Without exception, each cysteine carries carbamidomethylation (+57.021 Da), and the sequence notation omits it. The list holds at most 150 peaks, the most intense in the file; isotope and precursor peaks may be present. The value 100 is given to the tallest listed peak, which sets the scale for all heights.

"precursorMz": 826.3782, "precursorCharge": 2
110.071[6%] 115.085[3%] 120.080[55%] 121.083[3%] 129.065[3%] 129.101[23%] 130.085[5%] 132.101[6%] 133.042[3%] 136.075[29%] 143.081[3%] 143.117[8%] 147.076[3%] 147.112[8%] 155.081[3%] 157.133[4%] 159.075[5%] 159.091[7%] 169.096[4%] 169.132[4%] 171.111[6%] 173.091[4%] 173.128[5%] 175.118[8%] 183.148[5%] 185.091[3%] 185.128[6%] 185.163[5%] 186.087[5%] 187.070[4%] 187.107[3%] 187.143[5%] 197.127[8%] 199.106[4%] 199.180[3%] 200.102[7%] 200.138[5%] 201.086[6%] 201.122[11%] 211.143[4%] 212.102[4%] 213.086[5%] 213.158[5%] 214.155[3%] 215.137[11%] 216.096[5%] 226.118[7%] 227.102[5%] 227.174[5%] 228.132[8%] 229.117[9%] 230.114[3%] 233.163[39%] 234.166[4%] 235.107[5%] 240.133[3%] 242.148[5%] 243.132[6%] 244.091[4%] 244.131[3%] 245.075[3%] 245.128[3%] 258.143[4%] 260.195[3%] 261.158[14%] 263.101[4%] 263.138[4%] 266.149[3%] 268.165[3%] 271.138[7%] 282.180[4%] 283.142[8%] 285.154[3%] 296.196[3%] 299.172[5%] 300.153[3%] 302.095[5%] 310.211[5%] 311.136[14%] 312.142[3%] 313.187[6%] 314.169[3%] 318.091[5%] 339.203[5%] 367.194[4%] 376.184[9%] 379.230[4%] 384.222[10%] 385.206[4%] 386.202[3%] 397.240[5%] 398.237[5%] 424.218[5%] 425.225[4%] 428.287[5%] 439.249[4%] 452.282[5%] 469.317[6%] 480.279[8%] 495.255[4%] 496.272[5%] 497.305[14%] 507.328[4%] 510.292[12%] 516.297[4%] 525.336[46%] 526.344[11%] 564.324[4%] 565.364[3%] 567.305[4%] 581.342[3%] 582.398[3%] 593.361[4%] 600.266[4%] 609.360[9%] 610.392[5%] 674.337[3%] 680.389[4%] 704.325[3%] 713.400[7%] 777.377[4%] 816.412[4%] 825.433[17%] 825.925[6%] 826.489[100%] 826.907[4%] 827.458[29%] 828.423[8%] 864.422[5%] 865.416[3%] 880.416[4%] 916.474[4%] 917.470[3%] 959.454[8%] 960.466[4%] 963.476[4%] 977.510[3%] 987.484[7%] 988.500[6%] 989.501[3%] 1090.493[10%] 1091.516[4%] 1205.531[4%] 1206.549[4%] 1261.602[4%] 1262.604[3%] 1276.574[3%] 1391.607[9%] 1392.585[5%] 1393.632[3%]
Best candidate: FIDADMMDGMPPALK (99%)
Modified residues: none
Calculated monoisotopic mass: 1650.7456 Da
Bonds covered: 11 of 14
Residues whose order the peaks leave open: F1-I2, G9-M10, P12-A13
Peaks accounted for: 120.08 -> immonium F, 121.08 -> immonium F isotope, 129.10 -> y1-H2O, 130.09 -> y1-NH3, 147.11 -> y1, 233.16 -> a2, 234.17 -> a2 isotope, 260.20 -> y2, 261.16 -> b2, 266.15 -> PPA internal, 282.18 -> PAL internal, 300.15 -> IDA internal, 302.10 -> DAD internal, 376.18 -> b3, 379.23 -> PPAL internal, 428.29 -> y4, 525.34 -> y5, 526.34 -> y5 isotope, 713.40 -> y7, 828.42 -> y8, 959.45 -> y9, 1090.49 -> y10, 1205.53 -> y11, 1276.57 -> y12, 1391.61 -> y13

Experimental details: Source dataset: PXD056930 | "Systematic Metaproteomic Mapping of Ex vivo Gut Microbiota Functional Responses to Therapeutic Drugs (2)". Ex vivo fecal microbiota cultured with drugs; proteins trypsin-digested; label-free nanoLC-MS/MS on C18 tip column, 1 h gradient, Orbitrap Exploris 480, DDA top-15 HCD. The sample: organism: human gut metagenome; material: feces (ex vivo cultured gut microbiota). Proteins were proteolysed with trypsin. Spectra were acquired by HCD fragmentation; the instrument was Orbitrap Exploris 480.